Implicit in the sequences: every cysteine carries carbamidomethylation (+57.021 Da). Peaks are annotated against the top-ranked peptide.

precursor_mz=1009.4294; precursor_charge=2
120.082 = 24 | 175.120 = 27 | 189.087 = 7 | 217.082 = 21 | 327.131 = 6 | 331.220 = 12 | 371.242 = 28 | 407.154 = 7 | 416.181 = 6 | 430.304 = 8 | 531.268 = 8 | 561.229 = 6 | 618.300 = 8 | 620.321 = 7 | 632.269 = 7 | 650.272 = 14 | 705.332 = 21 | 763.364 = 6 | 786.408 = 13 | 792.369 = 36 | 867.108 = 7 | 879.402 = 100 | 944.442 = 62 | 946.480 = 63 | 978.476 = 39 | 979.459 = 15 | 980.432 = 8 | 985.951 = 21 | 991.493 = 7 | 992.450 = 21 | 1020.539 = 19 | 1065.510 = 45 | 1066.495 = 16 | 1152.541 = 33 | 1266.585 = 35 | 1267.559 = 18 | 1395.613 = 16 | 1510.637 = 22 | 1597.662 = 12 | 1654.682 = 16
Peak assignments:
y1	175.12
y3	371.24
y4	531.27
y5	618.30
y6	705.33
y7	792.37
y8	879.40
y9	978.48
y10	1065.51
y11	1152.54
y12	1266.59
y13	1395.61
y14	1510.64
y15	1597.66
y16	1654.68
b2	217.08
a2	189.09
FGSD internal	407.15
Imm-F	120.08
Possible sequences:
1. SEFGSDENSSVSSSSCPVR	99%
Mods: only the fixed ones; Error: +5.5 ppm; Share of listed intensity explained: 60%

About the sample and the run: Sample source (organism): Arabidopsis thaliana. Conditions of this sample: strain: Col-0; genotype: wild type; material: seedlings (cotyledons); treatment: none (no lincomycin); time: 6 days after sowing; extract: soluble protein fraction. Digested with trypsin. Measurements were performed with Q Exactive as the instrument.